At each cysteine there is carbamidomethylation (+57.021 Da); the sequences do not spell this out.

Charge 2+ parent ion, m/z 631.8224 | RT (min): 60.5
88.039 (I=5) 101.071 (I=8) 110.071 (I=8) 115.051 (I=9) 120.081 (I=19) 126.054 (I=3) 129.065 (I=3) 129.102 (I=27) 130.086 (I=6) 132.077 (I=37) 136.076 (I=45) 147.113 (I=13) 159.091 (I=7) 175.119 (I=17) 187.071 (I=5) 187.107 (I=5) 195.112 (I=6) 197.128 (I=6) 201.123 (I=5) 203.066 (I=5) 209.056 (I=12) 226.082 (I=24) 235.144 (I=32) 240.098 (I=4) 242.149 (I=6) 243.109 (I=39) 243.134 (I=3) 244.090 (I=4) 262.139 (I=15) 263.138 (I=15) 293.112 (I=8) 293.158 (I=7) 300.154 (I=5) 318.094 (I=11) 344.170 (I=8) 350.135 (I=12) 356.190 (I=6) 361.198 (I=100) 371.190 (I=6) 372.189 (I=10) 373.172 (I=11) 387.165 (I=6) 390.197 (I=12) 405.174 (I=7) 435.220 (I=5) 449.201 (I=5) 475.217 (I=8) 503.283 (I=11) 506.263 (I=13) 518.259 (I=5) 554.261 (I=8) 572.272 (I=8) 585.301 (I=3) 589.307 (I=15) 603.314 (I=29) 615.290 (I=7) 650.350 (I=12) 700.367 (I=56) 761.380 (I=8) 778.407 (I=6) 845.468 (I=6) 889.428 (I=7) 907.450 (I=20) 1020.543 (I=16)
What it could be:
1. NQIEQFLQDK, almost certain
Modifications: none | Formula: C55H87N15O19 | Calculated monoisotopic mass: 1261.6303 Da | Explained intensity: 35% | Taxon: Dreissena polymorpha
Assigned peaks: immonium D = 88.039, immonium Q = 101.071, immonium F = 120.081, y1-H2O = 129.102, y1-NH3 = 130.086, y1 = 147.113, b2-NH3 = 226.082, b2 = 243.109, y2 = 262.139, b3 = 356.190, QIE internal = 371.190, y3-H2O = 372.189, y3-NH3 = 373.172, EQF-H2O internal = 387.165, y3 = 390.197, EQF internal = 405.174, y4 = 503.283, IEQF internal = 518.259, y5 = 650.350, y6-NH3 = 761.380, y6 = 778.407, y7-H2O = 889.428, y7 = 907.450, y8 = 1020.543

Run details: organism=Dreissena polymorpha. The peptides come from proteins digested with trypsin. Instrument of acquisition: Q Exactive.